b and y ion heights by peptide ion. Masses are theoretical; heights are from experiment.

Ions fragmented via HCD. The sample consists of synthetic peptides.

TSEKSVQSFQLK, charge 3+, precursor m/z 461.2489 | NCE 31
147.113  0.28 (y1)
189.087  0.38 (b2)
260.197  0.34 (y2)
268.166  0.02 (y4++)
311.682  0.02 (y5++)
316.666  0.02 (b6++)
318.130  0.02 (b3)
375.711  0.02 (y6++)
380.695  0.02 (b7++)
388.255  0.18 (y3)
446.225  0.06 (b4)
532.809  0.40 (y9++)
535.324  0.29 (y4)
597.330  0.15 (y10++)
622.356  1.00 (y5)
632.325  0.30 (b6)
640.846  0.50 (y11++)
750.414  0.38 (y6)
760.384  0.02 (b7)
847.416  0.02 (b8)
849.483  0.21 (y7)
936.515  0.56 (y8)
1064.610  0.08 (y9)

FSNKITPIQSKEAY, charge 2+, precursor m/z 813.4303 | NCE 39
182.081  0.74 (y1)
235.108  0.68 (b2)
253.118  0.20 (y2)
349.151  0.34 (b3)
382.161  0.04 (y3)
394.719  0.09 (b7++)
477.246  0.48 (b4)
510.256  0.45 (y4)
590.330  1.00 (b5)
597.288  0.33 (y5)
687.375  0.08 (b12++)
691.377  0.54 (b6)
725.346  0.09 (y6)
788.430  0.05 (b7)
838.430  0.07 (y7)
901.514  0.08 (b8)
935.483  0.16 (y8)
1029.573  0.04 (b9)
1036.531  0.09 (y9)
1116.605  0.03 (b10)

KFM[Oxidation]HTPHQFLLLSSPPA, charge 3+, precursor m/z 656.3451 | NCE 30
187.108  0.46 (y2)
276.171  0.01 (b2)
284.160  1.00 (y3)
371.193  0.04 (y4)
448.216  0.01 (b7++)
512.245  0.09 (b8++)
585.779  0.21 (b9++)
642.321  0.45 (b10++)
698.863  0.57 (b11++)
755.405  0.23 (b12++)
798.921  0.06 (b13++)
842.437  0.08 (b14++)
846.432  0.02 (y15++)
890.964  0.01 (b15++)
895.424  0.03 (b7)
1023.483  0.02 (b8)
1072.604  0.05 (y10)

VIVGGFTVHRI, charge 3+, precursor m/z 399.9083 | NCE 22
132.102  0.01 (y1)
213.160  0.20 (b2)
262.669  0.01 (y4++)
288.203  0.04 (y2)
312.228  0.01 (b3)
313.193  0.02 (y5++)
369.250  0.01 (b4)
386.727  0.03 (y6++)
415.238  0.08 (y7++)
425.262  0.09 (y3)
426.271  0.01 (b5)
443.748  0.37 (y8++)
493.283  1.00 (y9++)
524.330  0.06 (y4)
549.825  0.11 (y10++)
573.340  0.01 (b6)
625.378  0.09 (y5)
674.387  0.01 (b7)
772.446  0.01 (y6)
829.468  0.02 (y7)
886.489  0.07 (y8)
985.558  0.01 (y9)

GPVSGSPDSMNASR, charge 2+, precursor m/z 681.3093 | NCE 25
155.081  0.38 (b2)
175.119  0.02 (y1)
254.150  0.29 (b3)
262.151  0.03 (y2)
333.188  0.03 (y3)
341.182  0.20 (b4)
398.203  0.10 (b5)
439.195  0.06 (y8++)
447.231  0.05 (y4)
482.711  0.02 (y9++)
485.235  0.24 (b6)
554.738  0.07 (y11++)
578.271  0.02 (y5)
604.272  0.03 (y12++)
652.799  0.06 (y13++)
665.304  0.11 (y6)
697.315  0.02 (b8)
780.331  0.04 (y7)
784.347  0.01 (b9)
877.383  1.00 (y8)
915.388  0.02 (b10)
964.415  0.28 (y9)
1021.437  0.46 (y10)
1100.468  0.01 (b12)
1108.469  0.76 (y11)
1207.537  0.13 (y12)

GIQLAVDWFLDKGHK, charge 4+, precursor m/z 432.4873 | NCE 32
147.113  0.28 (y1)
171.113  0.30 (b2)
284.172  0.09 (y2)
292.661  0.03 (y5++)
299.171  1.00 (b3)
341.193  0.22 (y3)
349.203  0.09 (y6++)
412.255  0.37 (b4)
422.737  0.34 (y7++)
469.288  0.34 (y4)
483.293  0.34 (b5)
515.777  0.41 (y8++)
573.291  0.70 (y9++)
582.361  0.04 (b6)
584.315  0.45 (y5)
622.825  0.23 (y10++)
658.343  0.11 (y11++)
697.388  0.64 (b7)
697.399  0.64 (y6)
844.468  0.63 (y7)
1030.536  0.07 (b9)
1030.547  0.07 (y8)
1145.574  0.07 (y9)

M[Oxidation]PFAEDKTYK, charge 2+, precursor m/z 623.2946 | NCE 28
147.113  0.38 (y1)
245.095  0.47 (b2)
310.176  0.32 (y2)
392.164  0.49 (b3)
411.224  0.23 (y3)
427.716  0.05 (y7++)
463.201  0.17 (b4)
468.710  0.03 (b8++)
501.251  0.68 (y8++)
539.319  0.42 (y4)
549.777  0.79 (y9++)
592.244  0.08 (b5)
654.346  0.26 (y5)
707.271  0.17 (b6)
783.388  0.46 (y6)
835.365  0.07 (b7)
854.425  1.00 (y7)
936.413  0.11 (b8)
1001.494  0.69 (y8)
1098.547  0.34 (y9)

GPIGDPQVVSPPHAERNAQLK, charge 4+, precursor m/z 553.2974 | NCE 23
147.113  0.02 (y1)
155.081  0.10 (b2)
260.197  0.01 (y2)
268.166  0.06 (b3)
325.187  0.03 (b4)
420.898  0.17 (y11+++)
440.214  0.14 (b5)
449.909  0.10 (y12+++)
482.932  0.06 (y13+++)
515.955  0.02 (y14+++)
533.791  0.02 (y9++)
537.267  0.03 (b6)
582.318  0.11 (y10++)
590.992  0.40 (y16+++)
629.334  0.03 (y17+++)
630.844  0.55 (y11++)
641.333  0.01 (b13++)
648.341  0.09 (y18+++)
665.325  0.37 (b7)
674.360  1.00 (y12++)
686.036  0.11 (y19+++)
723.894  0.65 (y13++)
741.373  0.04 (b15++)
764.394  0.30 (b8)
773.428  0.27 (y14++)
837.458  0.01 (y15++)
863.462  0.04 (b9)
885.984  0.01 (y16++)
950.494  0.02 (b10)

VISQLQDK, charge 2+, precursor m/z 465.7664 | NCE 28
147.113  0.02 (y1)
213.160  0.21 (b2)
262.140  0.02 (y2)
300.192  0.01 (b3)
359.690  0.02 (y6++)
390.198  0.04 (y3)
416.232  0.02 (y7++)
428.250  0.01 (b4)
503.282  0.07 (y4)
541.334  0.01 (b5)
631.341  0.04 (y5)
718.373  1.00 (y6)
831.457  0.10 (y7)

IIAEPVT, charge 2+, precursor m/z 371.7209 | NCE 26
120.066  0.16 (y1)
227.175  0.54 (b2)
298.213  0.16 (b3)
316.187  1.00 (y3)
427.255  0.25 (b4)
445.229  0.03 (y4)
516.266  0.08 (y5)
524.308  0.09 (b5)
629.350  0.05 (y6)

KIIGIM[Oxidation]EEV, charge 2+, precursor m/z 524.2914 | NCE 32
118.086  0.71 (y1)
242.186  0.17 (b2)
247.129  0.03 (y2)
336.709  0.15 (b6++)
355.270  0.44 (b3)
376.171  0.03 (y3)
412.292  0.17 (b4)
523.207  0.09 (y4)
525.376  1.00 (b5)